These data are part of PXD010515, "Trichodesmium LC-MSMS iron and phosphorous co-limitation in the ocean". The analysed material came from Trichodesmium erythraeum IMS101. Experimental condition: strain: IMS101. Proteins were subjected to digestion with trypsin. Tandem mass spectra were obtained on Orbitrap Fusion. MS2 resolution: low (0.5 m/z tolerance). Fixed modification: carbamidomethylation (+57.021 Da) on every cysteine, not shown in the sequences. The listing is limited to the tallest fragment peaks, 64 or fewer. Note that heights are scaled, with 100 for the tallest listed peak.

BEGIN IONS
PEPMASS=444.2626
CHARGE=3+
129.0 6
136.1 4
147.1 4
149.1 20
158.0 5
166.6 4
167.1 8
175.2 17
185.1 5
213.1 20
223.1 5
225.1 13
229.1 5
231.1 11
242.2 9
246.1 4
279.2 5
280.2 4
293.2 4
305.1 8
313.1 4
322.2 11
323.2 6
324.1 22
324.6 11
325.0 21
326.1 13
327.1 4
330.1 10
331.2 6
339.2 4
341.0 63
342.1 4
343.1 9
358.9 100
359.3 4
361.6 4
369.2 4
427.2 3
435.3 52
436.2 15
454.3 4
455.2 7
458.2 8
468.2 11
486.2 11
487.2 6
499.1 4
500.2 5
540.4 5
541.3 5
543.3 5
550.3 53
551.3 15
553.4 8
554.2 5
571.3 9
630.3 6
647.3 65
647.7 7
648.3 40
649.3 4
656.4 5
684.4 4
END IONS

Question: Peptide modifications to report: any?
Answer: None to report.

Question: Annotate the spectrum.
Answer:
175.2 y1 +R
322.2 y2 +F
435.3 y3 +I
550.3 y4 +D
647.3 y5 +P
324.1 y5^2+
242.2 b2 +IK
571.3 b5 +TEV
684.4 b6 +L
305.1 y2-NH3
225.1 b2-NH3
454.3 b4-H2O
455.2 b4-NH3
343.1 b3 or b6^2+
436.2 y3 iso1
551.3 y4 iso1

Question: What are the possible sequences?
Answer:
1. IKTEVLPDIFR - 99%

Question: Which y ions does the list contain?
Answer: y1, y2, y3, y4 and y5.

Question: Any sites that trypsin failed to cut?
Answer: 1 missed: after K2.

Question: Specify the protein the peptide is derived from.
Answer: Uncharacterized protein (Tery_0764, Q117Y3), residues 46 to 56.